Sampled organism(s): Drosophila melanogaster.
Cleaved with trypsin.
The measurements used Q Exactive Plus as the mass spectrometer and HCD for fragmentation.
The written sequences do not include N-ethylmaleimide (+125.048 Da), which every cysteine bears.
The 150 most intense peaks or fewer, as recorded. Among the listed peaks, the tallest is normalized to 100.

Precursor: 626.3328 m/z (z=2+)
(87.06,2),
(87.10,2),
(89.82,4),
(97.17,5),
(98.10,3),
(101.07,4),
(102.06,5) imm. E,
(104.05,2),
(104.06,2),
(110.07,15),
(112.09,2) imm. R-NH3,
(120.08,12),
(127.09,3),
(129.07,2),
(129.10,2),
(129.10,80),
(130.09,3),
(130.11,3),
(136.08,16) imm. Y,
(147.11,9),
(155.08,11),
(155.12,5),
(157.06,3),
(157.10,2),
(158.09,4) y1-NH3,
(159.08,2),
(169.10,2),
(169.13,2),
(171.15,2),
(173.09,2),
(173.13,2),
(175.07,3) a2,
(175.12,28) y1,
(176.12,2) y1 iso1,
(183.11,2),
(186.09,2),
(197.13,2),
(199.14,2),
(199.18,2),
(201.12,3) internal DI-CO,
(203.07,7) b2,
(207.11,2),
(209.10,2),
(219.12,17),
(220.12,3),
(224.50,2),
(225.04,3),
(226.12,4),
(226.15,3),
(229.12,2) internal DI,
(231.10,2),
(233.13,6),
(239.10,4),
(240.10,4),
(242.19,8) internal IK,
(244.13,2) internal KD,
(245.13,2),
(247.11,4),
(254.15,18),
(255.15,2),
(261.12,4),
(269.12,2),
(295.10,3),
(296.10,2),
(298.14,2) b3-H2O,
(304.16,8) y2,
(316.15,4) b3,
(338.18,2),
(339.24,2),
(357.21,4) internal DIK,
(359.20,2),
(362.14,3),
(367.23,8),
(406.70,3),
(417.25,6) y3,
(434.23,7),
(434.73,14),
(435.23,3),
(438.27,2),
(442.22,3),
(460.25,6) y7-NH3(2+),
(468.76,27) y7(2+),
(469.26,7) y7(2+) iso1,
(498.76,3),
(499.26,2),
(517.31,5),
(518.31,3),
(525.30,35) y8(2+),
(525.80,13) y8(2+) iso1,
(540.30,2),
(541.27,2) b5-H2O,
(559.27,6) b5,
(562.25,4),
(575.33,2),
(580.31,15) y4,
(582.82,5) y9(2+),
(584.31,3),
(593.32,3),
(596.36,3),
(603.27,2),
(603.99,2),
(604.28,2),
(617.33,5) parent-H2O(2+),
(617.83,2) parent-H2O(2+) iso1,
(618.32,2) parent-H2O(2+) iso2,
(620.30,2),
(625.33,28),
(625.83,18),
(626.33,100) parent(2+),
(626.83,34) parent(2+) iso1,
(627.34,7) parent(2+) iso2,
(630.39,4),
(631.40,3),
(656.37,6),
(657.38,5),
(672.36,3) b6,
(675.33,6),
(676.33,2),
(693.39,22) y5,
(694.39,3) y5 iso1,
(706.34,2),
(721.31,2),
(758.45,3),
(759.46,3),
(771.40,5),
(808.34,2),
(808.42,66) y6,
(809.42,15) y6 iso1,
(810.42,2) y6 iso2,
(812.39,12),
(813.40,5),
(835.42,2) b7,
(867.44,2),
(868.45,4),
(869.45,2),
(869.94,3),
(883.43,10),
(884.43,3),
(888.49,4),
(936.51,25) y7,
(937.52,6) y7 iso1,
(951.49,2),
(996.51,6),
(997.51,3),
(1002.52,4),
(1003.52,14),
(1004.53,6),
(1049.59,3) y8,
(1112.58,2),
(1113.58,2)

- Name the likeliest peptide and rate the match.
  SDIKDLYLER
Probability correct: 99%

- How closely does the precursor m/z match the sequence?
  Using the theoretical m/z of 626.3326, one obtains an error of +0.3 ppm.

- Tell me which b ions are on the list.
  b2, b3, b5, b6 and b7.

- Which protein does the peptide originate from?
  Tubulin-specific chaperone D (Tbcd, Q9VQ78), residues 218 to 227.

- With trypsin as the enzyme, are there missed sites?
  1 missed: after K4.